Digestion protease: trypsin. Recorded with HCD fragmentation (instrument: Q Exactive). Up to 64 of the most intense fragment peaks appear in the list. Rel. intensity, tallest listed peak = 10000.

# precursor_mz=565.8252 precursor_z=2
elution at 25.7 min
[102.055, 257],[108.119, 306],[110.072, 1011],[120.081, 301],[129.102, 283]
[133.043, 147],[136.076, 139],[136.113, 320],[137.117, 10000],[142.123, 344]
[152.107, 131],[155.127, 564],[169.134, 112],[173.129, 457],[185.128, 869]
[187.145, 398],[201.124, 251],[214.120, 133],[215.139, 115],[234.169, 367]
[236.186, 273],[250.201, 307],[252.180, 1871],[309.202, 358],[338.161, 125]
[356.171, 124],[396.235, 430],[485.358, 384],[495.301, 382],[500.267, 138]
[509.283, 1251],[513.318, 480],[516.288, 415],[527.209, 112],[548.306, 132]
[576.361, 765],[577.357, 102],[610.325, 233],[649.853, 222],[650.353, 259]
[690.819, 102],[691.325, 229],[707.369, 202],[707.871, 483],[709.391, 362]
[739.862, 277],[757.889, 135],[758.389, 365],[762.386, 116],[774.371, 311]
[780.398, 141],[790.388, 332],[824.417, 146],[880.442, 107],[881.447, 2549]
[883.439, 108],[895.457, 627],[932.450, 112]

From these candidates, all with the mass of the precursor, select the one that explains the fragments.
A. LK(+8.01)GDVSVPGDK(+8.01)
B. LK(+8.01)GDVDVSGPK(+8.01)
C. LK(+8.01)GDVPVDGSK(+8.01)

B, i.e. LK(+8.01)GDVDVSGPK(+8.01).

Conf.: 0.99
Marked peaks: 137.12 -> y1-H2O; 155.13 -> y1; 234.17 -> y2-H2O; 250.20 -> b2; 252.18 -> y2; 309.20 -> y3; 396.24 -> y4; 495.30 -> y5; 509.28 -> y10++; 610.33 -> y6; 709.39 -> y7; 824.42 -> y8; 881.45 -> y9